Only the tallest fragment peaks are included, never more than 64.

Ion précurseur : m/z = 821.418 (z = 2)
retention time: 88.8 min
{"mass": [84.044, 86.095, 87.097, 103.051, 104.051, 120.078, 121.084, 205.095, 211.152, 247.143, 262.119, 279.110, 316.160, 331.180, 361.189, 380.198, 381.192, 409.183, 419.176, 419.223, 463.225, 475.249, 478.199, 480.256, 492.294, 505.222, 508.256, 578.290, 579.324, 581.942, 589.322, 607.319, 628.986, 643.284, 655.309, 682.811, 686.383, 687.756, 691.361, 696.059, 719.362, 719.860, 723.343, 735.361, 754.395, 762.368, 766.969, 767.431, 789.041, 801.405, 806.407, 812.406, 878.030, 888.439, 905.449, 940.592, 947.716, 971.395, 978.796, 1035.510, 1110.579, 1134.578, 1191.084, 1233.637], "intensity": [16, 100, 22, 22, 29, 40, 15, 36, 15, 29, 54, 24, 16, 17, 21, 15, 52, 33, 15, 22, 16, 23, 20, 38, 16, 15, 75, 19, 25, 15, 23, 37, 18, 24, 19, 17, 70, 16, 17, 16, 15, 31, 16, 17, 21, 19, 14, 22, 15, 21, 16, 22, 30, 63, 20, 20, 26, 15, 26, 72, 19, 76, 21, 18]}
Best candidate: unknown

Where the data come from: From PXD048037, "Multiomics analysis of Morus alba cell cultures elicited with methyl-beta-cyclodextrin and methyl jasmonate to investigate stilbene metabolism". Species sampled: Morus alba. Recorded for this sample: material: suspension culture cells; extract: total protein, phenol extraction, tryptic digest. Protease: trypsin. The instrument was 6550 iFunnel Q-TOF LC/MS, and the fragmentation method was CID.